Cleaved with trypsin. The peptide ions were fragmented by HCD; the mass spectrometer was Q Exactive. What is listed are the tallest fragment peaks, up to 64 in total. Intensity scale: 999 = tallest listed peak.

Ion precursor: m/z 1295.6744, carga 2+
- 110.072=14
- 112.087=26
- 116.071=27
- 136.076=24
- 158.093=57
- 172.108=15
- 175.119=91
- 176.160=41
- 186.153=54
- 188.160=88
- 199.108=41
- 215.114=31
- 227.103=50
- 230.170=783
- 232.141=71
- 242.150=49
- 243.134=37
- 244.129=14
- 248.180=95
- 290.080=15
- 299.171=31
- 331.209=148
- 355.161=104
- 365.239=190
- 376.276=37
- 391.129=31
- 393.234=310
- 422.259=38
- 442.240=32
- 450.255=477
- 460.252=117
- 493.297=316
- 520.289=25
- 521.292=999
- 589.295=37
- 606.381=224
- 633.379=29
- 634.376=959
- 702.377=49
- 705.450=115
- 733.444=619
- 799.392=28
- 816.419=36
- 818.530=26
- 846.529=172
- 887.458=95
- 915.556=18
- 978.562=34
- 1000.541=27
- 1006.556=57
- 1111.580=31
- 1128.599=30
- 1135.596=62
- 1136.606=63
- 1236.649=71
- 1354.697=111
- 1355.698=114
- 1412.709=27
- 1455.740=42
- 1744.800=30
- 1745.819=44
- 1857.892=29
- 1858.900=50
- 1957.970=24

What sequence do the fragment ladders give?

Precursor m/z 1295.6744, charge 2+, neutral mass 2589.334 Da.

Starting from water plus a proton (19.018), the y series reads from the C-terminus:
y1 175.119: +156.101 = R
y2 232.141: +57.022 = G
y3 331.209: +99.068 = V
y4 460.252: +129.043 = E
y5 589.295: +129.043 = E
y6 702.377: +113.082 = L/I
y7 816.419: +114.042 = N
y8 887.458: +71.039 = A
y9 1000.541: +113.083 = L/I
y10 1128.599: +128.058 = Q
y12 1354.697: +226.098 = a gap, perhaps E + P
y13 1455.740: +101.043 = T
y? 1857.892: +402.152 = a gap, left open
Gap from the last y ion to MH+: 732.45 = a gap, left open

b fragments, read from the N-terminus, starting with one proton (1.007):
b1 393.234: +392.227 = Y with the terminal +229.16
b2 450.255: +57.021 = G
b3 521.292: +71.037 = A
b4 634.376: +113.084 = L/I
b5 733.444: +99.068 = V
b6 846.529: +113.085 = L/I
b7 1006.556: +160.027 = C(+57.02)
b8 1135.596: +129.040 = E
b9 1236.649: +101.053 = T

The steps fix (+229.16)-YGALVLC(+57.02)ET<226.098>QLANLEEVGR, where a mass stands for residues that they leave open. Each L may be isoleucine.

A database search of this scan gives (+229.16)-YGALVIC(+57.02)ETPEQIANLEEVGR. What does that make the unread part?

PE accounts for the 226.098 gap (calc. 226.095).
Whole peptide: calculated 2589.331 Da, measured 2589.334.

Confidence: very high, 99%
Fragment annotation: {"112.087": "imm. R-NH3", "136.076": "imm. Y", "158.093": "y1-NH3", "175.119": "y1", "199.108": "internal-TP", "215.114": "y2-NH3", "227.103": "internal-PE", "230.170": "intact tag", "232.141": "y2", "242.150": "internal-QI", "243.134": "internal-LE", "290.080": "internal-C(+57.02)E", "299.171": "internal-IAN", "331.209": "y3", "355.161": "internal-PEQ", "365.239": "a1", "391.129": "internal-C(+57.02)ET", "393.234": "b1", "422.259": "a2", "442.240": "y4-H2O", "450.255": "b2", "460.252": "y4", "493.297": "a3", "521.292": "b3", "589.295": "y5", "606.381": "a4", "634.376": "b4", "702.377": "y6", "705.450": "a5", "733.444": "b5", "799.392": "y7-NH3", "816.419": "y7", "818.530": "a6", "846.529": "b6", "887.458": "y8", "978.562": "a7", "1000.541": "y9", "1006.556": "b7", "1111.580": "y10-NH3", "1128.599": "y10", "1135.596": "b8", "1136.606": "b8+i", "1236.649": "b9", "1354.697": "y12", "1355.698": "y12+i", "1455.740": "y13", "1857.892": "y16", "1858.900": "y16+i"}